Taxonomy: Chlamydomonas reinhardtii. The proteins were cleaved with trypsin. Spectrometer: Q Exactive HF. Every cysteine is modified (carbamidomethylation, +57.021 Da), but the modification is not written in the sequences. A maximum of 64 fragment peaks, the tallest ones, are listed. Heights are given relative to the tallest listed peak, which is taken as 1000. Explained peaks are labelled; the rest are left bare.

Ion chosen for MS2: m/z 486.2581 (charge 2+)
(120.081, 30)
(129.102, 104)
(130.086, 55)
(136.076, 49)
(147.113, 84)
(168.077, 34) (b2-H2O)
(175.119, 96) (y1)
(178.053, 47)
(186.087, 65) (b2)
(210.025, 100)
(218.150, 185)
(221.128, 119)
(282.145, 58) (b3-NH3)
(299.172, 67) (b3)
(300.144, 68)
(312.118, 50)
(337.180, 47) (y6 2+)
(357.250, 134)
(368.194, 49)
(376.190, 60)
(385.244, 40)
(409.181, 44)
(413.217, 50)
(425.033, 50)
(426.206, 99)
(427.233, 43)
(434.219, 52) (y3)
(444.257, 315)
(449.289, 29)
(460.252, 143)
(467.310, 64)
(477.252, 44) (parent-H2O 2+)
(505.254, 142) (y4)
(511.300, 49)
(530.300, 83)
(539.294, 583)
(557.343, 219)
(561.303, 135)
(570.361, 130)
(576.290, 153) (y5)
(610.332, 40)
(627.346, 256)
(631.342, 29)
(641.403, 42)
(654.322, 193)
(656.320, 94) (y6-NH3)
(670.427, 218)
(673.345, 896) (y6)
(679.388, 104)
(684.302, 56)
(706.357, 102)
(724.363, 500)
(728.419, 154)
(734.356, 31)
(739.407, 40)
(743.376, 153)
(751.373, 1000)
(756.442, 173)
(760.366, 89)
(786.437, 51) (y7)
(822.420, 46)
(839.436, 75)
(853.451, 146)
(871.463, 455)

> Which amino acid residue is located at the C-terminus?
Arginine [R].

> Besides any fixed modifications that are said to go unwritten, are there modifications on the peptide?
Nope.

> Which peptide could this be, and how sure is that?
QGLPAAVCR
Conf.: confident, 99%
Other contenders: none

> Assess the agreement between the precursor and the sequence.
The expected m/z is 486.2582, making the error -0.2 ppm.

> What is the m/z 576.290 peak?
The ion y5 accounts for m/z 576.290: the last 5 residues (AAVCR), charge 1+.

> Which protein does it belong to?
Endonuclease/exonuclease/phosphatase domain-containing protein (CHLRE_17g733950v5, A0A2K3CR77), residues 327 to 335.

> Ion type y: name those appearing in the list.
y1, y3, y4, y5, y6 and y7.